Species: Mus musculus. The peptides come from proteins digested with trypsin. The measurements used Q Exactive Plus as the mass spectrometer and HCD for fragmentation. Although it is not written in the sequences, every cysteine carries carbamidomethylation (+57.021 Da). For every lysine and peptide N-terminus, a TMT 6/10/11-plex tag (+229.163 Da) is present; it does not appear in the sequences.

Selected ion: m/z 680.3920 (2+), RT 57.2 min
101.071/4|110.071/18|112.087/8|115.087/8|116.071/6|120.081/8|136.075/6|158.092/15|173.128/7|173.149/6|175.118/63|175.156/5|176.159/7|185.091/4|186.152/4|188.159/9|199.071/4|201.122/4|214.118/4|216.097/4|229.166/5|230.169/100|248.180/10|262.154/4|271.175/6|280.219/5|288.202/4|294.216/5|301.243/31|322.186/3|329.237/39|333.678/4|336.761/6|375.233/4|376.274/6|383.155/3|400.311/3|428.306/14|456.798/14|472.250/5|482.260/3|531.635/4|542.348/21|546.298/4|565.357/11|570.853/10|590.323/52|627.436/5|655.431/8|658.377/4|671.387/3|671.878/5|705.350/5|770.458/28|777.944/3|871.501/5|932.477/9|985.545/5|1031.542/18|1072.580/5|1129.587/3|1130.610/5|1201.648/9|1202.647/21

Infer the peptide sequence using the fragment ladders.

Precursor at m/z 680.3920 and 2+, hence neutral mass 1358.769 Da.

We read the y series from the C-terminus, starting from water plus a proton (19.018):
y1 175.118: +156.100 = R
y2 288.202: +113.084 = L/I
y3 375.233: +87.031 = S
y5 590.323: +215.090 = a gap (could be N + T, or Q + S, in either order)
y6 705.350: +115.027 = D
y8 932.477: +227.127 = a gap (could be A + R, or L/I + N, or Q + V, in either order)
y9 1031.542: +99.065 = V
Subtracting the last y ion from MH+: 328.23 = V with the terminal +229.16

b-ion series, N-terminus onward, starting at 1.007 (a proton):
b1 329.237: +328.230 = V with the terminal +229.16
b2 428.306: +99.069 = V
b3 542.348: +114.042 = N
b4 655.431: +113.083 = L/I
b5 770.458: +115.027 = D
b6 871.501: +101.043 = T
b7 985.545: +114.044 = N
b8 1072.580: +87.035 = S
What is left from the last b ion to MH+ less water: 269.19 = a gap (could be L/I + R, in either order)

The spectrum matches VVNIDTNSLR, whose calculated mass is 1358.772 Da. The ladders do not distinguish L from I.

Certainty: 99%
Labelled peaks:
ion	m/z
tag ion	230.169
y1	175.118
y5	590.323
b1	329.237
a1	301.243
b5	770.458
b3	542.348
y9	1031.542
y1-NH3	158.092
b2	428.306
y8	932.477
Imm-R-NH3	112.087
b4	655.431
int. SL-CO	173.128
y2-NH3	271.175
y6	705.350
prec-NH3²⁺	671.878
a4	627.436
b6	871.501
b7	985.545
b8	1072.580
y4-NH3	472.250
int. SL	201.122
y2	288.202
int. VN	214.118
int. TN	216.097
y3	375.233
a2	400.311
prec-H2O²⁺	671.387